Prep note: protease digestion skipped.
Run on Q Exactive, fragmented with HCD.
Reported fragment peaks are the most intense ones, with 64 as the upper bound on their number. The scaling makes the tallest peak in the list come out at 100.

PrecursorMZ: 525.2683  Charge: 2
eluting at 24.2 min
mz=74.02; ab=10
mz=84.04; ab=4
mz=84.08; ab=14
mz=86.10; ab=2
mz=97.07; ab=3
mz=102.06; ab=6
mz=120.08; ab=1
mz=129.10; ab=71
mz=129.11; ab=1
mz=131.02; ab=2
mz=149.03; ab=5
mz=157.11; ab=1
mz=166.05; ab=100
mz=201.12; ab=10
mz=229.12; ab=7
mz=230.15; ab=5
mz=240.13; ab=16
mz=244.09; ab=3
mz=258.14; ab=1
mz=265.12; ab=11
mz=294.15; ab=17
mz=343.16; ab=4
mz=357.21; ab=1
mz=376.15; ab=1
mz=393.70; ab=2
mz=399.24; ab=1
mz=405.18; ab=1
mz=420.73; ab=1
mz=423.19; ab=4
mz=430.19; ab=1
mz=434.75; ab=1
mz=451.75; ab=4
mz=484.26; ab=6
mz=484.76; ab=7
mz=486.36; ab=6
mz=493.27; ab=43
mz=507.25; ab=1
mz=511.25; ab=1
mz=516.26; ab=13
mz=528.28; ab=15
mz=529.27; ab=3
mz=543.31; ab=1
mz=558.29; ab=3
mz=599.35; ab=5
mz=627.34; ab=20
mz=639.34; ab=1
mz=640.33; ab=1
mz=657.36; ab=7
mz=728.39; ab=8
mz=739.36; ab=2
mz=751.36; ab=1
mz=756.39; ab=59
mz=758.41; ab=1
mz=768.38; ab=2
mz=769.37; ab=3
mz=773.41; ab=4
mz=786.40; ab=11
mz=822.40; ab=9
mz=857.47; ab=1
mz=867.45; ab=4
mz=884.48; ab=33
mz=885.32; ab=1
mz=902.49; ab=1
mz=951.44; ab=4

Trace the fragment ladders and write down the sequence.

The precursor, m/z 525.2683 with charge state 2+, has neutral mass 1048.522 Da.

For the y series, read from the C-terminus and start from water plus a proton (19.018):
y1 166.05: +147.03 = M(+15.99)
y2 294.15: +128.10 = K
y3 423.19: +129.04 = E
Whole peptide (MH+) minus the last y ion: 626.34 = a gap, not read here

The b ladder begins at 1.007 (a proton) and is read from the N-terminus:
b(n) 399.24: +398.23 = a gap, not read here
b(n) 528.28: +129.04 = E
b(n) 627.34: +99.06 = V
b(n) 756.39: +129.05 = E
b(n) 884.48: +128.09 = K
From the last b ion up to MH+ less water: 147.04 = M(+15.99)

Result: (398.23 Da)EVEKM(+15.99), incomplete where a mass is shown.

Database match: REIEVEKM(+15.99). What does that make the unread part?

- REI: calculated 398.228, observed 398.23
The whole peptide comes to 1048.522 Da, against 1048.522 measured.

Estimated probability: 0.99
Fragment ions: 166.05 is y1+ +M(+15.99), 294.15 is y2+ +K, 423.19 is y3+ +E, 399.24 is b3+ +REI, 528.28 is b4+ +E, 627.34 is b5+ +V, 756.39 is b6+ +E, 884.48 is b7+ +K, 230.15 is y2-CH4SO+, 405.18 is y3-H2O+, 511.25 is b4-NH3+, 739.36 is b6-NH3+, 867.45 is b7-NH3+, 129.11 is a1+, 599.35 is a5+, 493.27 is p-CH4SO++, 516.26 is p-H2O++, 201.12 is internal EV-CO, 229.12 is internal EV, 240.13 is internal EK-H2O, 258.14 is internal EK, 357.21 is internal VEK, 84.04 is E-H2O immonium, 84.08 is K-NH3 immonium, 86.10 is L/I immonium, 102.06 is E immonium